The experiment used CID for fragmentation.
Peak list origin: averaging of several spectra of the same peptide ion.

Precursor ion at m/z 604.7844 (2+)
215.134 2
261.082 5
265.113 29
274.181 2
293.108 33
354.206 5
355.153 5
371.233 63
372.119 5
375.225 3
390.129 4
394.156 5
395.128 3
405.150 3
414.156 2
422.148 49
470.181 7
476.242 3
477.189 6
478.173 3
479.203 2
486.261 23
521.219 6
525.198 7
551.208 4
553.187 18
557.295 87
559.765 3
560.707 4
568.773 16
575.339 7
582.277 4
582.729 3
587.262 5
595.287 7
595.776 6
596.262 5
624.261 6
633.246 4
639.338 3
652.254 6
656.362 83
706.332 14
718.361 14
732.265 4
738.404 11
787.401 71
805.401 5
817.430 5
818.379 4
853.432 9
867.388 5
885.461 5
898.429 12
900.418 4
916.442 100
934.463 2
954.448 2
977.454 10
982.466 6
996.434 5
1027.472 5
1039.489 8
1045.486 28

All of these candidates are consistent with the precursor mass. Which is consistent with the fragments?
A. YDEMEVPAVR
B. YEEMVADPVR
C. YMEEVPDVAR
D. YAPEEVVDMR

Answer: B

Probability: 99%
Peak labels: 261.08 [int(EM)], 265.11 [a2], 274.18 [y2], 293.11 [b2], 354.21 [y3-NH3], 371.23 [y3], 372.12 [int(EEM-H2O)], 390.13 [int(EEM)], 394.16 [a3], 422.15 [b3], 486.26 [y4], 525.20 [a4], 553.19 [b4], 557.30 [y5], 595.78 [prec-H2O(2+)], 596.26 [prec-NH3(2+)], 624.26 [a5], 639.34 [y6-NH3], 652.25 [b5], 656.36 [y6], 787.40 [y7], 898.43 [y8-H2O], 916.44 [y8], 1027.47 [y9-H2O], 1045.49 [y9]